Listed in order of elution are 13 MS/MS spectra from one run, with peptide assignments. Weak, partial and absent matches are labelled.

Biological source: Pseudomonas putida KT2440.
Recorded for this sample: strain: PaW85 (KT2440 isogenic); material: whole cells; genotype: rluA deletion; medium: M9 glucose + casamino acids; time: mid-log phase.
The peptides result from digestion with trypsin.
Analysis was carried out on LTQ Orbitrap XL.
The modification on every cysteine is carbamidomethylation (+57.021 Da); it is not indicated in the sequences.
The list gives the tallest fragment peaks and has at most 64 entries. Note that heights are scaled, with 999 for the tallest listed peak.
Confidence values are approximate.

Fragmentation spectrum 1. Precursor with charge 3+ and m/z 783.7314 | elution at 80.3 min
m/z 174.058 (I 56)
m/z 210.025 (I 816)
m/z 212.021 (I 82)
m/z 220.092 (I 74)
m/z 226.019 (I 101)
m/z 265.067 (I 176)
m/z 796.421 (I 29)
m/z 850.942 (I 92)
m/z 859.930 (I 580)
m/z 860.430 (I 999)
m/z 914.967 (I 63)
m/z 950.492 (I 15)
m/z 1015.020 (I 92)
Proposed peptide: KVENPEVKPQEEPPVAGAEVSN selected as M+2
Conf.: 85%
Matched intensity: 11%
Peak annotations: 220.092 y2, 796.421 b7, 850.942 b15++, 914.967 b17++, 950.492 b18++, 1015.020 b19++

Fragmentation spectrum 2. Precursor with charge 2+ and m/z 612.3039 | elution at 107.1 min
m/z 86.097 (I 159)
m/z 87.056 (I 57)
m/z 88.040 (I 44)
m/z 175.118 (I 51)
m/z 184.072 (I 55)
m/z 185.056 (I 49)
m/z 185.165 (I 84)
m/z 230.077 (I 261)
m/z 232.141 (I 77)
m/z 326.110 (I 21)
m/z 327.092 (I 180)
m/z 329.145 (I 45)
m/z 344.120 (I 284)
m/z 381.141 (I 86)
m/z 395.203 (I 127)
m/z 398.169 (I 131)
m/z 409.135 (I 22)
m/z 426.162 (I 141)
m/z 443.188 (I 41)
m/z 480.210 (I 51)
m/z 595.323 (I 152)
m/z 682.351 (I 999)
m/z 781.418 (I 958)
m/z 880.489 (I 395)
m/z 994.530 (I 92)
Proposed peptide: NN(deam)NVVSSIYGR
Conf.: 60%
Lower-ranked matches: N(deam)NNVVSSIYGR [40%]
Same sequence; the site is what is uncertain.
Peak annotations under the best match: 86.097 imm(L/I), 87.056 a1, 175.118 y1, 230.077 b2, 232.141 y2, 326.110 b3-H2O, 327.092 b3-NH3, 329.145 int N(deam)NV, 344.120 b3, 395.203 y3, 426.162 b4-NH3, 443.188 b4, 595.323 y5, 682.351 y6, 781.418 y7, 880.489 y8, 994.530 y9

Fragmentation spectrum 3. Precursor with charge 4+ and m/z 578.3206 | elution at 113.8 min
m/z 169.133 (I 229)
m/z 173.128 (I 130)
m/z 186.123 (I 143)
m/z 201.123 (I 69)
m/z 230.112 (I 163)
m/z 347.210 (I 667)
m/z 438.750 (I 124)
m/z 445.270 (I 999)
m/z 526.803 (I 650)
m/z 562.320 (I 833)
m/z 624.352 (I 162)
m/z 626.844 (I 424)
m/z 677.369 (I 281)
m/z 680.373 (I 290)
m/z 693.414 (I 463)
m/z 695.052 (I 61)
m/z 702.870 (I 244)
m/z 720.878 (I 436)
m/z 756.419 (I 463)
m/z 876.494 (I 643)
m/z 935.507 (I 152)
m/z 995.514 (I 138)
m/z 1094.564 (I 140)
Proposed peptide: VTADKVAAISTEAYPVPAPRPR selected as M+1
Conf.: 90%
Matched intensity: 69%
Peak annotations: 173.128 a2, 201.123 b2, 347.210 y6++, 445.270 y8++, 526.803 y9++, 562.320 y10++, 626.844 y11++, 677.369 y12++, 693.414 y6, 720.878 y13++, 756.419 b8

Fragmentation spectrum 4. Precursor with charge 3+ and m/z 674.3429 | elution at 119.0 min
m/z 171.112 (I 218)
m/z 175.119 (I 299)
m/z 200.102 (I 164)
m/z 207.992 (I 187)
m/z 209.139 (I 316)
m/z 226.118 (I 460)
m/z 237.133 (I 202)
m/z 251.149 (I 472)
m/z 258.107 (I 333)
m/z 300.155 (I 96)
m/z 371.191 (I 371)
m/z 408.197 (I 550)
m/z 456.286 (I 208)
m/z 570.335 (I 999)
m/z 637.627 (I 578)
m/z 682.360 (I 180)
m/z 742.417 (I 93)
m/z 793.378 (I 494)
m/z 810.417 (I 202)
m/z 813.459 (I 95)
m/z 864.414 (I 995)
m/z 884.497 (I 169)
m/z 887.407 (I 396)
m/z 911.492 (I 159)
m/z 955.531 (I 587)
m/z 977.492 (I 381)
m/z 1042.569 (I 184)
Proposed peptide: HVAAGHNQYSPMTGLPALR selected as M+1
Conf.: 65%
Lower-ranked matches: HIGAGHNQYSPMTGLPALR selected as M+1 [25%]
Different peptides fit this precursor.
Peak annotations under the best match: 175.119 y1, 200.102 int AAG, 209.139 a2, 237.133 b2, 408.197 b8++, 456.286 y4, 955.531 y9, 1042.569 y10

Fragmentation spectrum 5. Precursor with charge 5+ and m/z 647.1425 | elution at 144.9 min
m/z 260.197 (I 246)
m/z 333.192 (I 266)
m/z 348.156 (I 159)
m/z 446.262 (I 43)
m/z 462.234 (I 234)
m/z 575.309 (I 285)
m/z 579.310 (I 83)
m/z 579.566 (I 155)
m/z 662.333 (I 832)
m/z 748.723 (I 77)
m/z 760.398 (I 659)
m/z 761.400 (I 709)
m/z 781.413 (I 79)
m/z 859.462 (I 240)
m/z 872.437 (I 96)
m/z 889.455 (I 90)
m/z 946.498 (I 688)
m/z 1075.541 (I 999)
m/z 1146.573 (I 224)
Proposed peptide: PIINSQVKPFNATAYHKGEFVQVSEADLK selected as M+1
Conf.: 55%
Peak annotations: 260.197 y2, 446.262 y4, 462.234 int KGEF, 575.309 y5, 662.333 y6, 761.400 y7, 781.413 b21+++, 872.437 y8-NH3, 889.455 y8, 946.498 b17-H2O++

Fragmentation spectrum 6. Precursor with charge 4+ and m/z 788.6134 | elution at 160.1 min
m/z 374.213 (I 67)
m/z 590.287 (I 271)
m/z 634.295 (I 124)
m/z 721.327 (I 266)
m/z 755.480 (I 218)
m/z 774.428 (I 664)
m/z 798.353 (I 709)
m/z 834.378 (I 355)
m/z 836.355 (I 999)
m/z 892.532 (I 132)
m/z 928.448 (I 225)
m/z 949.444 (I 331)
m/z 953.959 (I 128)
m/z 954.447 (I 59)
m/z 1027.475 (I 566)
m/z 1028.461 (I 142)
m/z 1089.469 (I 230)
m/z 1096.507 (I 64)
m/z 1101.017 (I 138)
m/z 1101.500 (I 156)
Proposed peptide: GKVTHCDPRPEGGFEVGTEFIDMTDAQR selected as M+2
Conf.: 90%
Matched intensity: 62%
Peak annotations: 374.213 y3, 590.287 y5, 721.327 y6, 798.353 b7, 834.378 b15++, 836.355 y7, 949.444 y8, 1027.475 b19++, 1096.507 y9

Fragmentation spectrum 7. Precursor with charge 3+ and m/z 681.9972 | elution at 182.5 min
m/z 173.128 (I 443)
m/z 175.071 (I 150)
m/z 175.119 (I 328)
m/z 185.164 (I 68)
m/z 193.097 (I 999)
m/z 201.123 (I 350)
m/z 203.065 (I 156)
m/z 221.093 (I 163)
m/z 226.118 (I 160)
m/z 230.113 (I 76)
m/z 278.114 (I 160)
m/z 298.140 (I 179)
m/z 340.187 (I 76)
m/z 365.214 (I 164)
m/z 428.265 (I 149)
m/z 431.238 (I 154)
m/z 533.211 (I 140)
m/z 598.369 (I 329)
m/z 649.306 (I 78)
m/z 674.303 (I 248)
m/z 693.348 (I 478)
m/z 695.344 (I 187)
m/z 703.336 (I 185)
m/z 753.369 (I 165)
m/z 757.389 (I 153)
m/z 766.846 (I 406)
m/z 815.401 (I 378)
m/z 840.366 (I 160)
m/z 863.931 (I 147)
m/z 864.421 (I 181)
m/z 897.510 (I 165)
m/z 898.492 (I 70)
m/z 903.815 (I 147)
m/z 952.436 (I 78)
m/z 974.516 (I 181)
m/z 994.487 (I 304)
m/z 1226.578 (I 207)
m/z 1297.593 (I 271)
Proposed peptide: DSLSTQLATMMDSKELGSK selected as M+2
Conf.: 90%
Matched intensity: 18%
Peak annotations: 175.071 a2, 203.065 b2, 298.140 b3-H2O, 649.306 y12++, 863.931 y16++, 994.487 y9, 1226.578 y11, 1297.593 y12

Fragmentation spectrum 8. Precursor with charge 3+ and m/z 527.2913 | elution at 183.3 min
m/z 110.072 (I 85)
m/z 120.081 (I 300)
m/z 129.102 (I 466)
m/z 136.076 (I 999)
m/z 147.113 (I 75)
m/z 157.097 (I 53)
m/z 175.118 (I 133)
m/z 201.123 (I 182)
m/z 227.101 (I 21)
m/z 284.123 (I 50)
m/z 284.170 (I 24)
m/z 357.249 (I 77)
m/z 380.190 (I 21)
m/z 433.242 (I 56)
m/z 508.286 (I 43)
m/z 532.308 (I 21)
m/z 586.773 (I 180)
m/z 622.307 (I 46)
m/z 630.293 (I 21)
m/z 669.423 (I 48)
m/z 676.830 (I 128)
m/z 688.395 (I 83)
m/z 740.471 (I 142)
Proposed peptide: IYECIVIGVVTAGGK selected as M+1
Conf.: 90%
Matched intensity: 52%
Peak annotations: 129.102 y1-H2O, 136.076 imm(Y), 147.113 y1, 433.242 y5, 532.308 y6, 688.395 y8

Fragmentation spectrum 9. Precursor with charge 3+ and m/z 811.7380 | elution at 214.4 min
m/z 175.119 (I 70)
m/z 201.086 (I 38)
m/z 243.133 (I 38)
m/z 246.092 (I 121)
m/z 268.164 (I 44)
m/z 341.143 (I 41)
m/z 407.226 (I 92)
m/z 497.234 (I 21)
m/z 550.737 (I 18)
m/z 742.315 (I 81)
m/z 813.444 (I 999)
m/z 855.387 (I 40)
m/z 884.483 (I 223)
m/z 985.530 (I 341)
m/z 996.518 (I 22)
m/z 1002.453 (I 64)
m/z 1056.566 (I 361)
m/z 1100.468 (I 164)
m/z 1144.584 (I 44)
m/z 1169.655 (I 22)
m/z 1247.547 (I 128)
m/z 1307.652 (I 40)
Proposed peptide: M(ox)NPDQGVSAAEFIATAPVEEIAR selected as M+1
Conf.: 85%
Matched intensity: 76%
Peak annotations: 175.119 y1, 201.086 int AE, 243.133 int EI, 268.164 int APV, 341.143 int PDQ, 407.226 y7++, 497.234 int PDQGV, 813.444 y7, 884.483 y8, 985.530 y9, 1056.566 y10, 1169.655 y11

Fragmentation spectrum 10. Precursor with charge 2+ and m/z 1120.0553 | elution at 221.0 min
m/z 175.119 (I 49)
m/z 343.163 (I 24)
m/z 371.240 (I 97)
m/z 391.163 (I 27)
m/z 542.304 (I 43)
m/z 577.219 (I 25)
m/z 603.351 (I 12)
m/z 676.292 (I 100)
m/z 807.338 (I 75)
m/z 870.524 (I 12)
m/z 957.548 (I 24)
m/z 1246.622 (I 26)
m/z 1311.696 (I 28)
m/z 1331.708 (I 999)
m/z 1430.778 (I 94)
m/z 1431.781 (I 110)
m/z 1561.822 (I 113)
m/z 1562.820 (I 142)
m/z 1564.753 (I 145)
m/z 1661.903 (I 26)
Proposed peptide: ADFDQVMVPNYSPAAFIPVR selected as M+2
Conf.: 90%
Matched intensity: 87%
Peak annotations: 175.119 y1, 343.163 int DQV, 371.240 y3, 391.163 int FDQ, 577.219 b5, 676.292 b6, 807.338 b7, 870.524 y8, 957.548 y9, 1331.708 y12, 1430.778 y13, 1431.781 y13 isotope, 1561.822 y14, 1562.820 y14 isotope

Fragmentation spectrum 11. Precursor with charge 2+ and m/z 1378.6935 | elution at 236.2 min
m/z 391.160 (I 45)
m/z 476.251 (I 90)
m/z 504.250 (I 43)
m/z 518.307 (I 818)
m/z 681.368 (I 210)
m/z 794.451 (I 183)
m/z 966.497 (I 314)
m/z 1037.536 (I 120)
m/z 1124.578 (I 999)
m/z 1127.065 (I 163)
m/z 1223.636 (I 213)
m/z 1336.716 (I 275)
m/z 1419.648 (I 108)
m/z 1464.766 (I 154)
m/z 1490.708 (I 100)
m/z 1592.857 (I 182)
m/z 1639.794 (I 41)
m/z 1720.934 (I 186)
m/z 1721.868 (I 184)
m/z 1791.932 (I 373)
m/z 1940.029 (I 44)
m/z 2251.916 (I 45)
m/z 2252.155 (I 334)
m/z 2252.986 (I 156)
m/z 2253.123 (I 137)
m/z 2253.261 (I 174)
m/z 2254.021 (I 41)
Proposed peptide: IGDAFPDTFAQQQLVSAGDIYPVFR selected as M+1
Conf.: 99%
Matched intensity: 78%
Peak annotations: 391.160 int GDAF, 476.251 a5, 504.250 b5, 518.307 y4, 681.368 y5, 794.451 y6, 966.497 y8, 1037.536 y9, 1124.578 y10, 1223.636 y11, 1336.716 y12, 1419.648 b13, 1464.766 y13, 1592.857 y14, 1791.932 y16, 2252.155 y20

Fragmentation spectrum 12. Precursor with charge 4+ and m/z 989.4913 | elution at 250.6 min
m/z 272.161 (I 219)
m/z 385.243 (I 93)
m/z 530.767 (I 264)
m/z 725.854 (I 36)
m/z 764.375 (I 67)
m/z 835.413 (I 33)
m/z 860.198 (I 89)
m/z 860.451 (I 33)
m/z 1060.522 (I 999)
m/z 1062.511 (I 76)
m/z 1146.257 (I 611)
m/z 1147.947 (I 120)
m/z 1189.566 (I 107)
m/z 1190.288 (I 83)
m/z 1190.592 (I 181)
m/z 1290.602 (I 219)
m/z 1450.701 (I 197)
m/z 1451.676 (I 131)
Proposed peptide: FGN(deam)EQQKEQFLTPLATGAMLGAFALTEPQAGSDASSLK
Conf.: 20%
Lower-ranked matches: FGNEQQKAQFLTPLASGQM(ox)LGAFALTEPQAGSDASSLK [10%]; FGNEQQKEQFLTPLATGAMLGAFALTEPQAGSDASSLK selected as M+1 [5%]; FGNEQQ(deam)KEQFLTPLATGAMLGAFALTEPQAGSDASSLK [5%]
Peak annotations under the best match: 530.767 y11++, 764.375 y8, 835.413 y9, 1060.522 y11, 1189.566 y12, 1290.602 y13, 1451.676 b12

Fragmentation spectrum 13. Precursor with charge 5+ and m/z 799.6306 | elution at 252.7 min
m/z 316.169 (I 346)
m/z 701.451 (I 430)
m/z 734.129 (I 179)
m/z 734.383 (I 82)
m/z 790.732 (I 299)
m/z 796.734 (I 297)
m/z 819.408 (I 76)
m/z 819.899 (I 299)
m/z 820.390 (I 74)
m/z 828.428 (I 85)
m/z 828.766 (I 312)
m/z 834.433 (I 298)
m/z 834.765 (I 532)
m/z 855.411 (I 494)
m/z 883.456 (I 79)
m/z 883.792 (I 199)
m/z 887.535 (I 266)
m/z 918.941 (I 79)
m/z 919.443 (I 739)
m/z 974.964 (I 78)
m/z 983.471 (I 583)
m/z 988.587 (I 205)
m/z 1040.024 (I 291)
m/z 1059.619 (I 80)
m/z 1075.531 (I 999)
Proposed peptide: DALIRDKISTGNWQPHLGNSPSLFVNAATWGLLLTGK selected as M+3
Conf.: 50%
Peak annotations: 701.451 y7, 796.734 b22+++, 834.433 b23+++, 834.765 b23+++ isotope, 883.456 b24+++, 883.792 b24+++ isotope, 887.535 y8, 988.587 y9, 1059.619 y10